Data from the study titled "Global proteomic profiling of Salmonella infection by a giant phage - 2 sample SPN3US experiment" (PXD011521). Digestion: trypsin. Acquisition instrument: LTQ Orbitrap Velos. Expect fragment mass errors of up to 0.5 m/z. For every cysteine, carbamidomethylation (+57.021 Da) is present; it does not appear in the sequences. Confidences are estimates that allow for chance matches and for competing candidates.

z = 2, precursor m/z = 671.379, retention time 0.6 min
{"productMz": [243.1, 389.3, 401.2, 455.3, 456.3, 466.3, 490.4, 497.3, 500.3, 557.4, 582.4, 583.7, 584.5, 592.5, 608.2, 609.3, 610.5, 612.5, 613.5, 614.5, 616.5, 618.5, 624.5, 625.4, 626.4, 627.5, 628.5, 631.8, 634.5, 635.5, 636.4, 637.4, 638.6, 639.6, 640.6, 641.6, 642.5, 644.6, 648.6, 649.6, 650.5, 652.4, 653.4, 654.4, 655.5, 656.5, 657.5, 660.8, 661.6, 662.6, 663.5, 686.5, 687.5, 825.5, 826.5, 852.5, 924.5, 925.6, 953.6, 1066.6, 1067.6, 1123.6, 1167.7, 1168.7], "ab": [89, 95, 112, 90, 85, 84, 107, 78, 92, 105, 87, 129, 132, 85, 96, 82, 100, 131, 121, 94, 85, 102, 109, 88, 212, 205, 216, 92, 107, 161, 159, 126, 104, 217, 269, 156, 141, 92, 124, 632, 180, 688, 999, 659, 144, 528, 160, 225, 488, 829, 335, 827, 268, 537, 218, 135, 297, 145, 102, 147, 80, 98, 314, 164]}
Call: SANQVRPVTLTR - almost certain, 99%
Molecular formula: C56H100N20O18
Monoisotopic mass: 1340.7524 Da
Matched intensity: 29%
Cleavages seen: 8 of 11
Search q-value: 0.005
Measured neutral mass: 1340.743 Da
Explained peaks:
389.3	y3
401.2	b4
490.4	y4
500.3	b5
592.5	y10^2
656.5	b6
657.5	b6 M+1
662.6	parent-H2O^2
686.5	y6
687.5	y6 M+1
852.5	b8
953.6	b9
1066.6	b10
1067.6	b10 M+1
1167.7	b11
1168.7	b11 M+1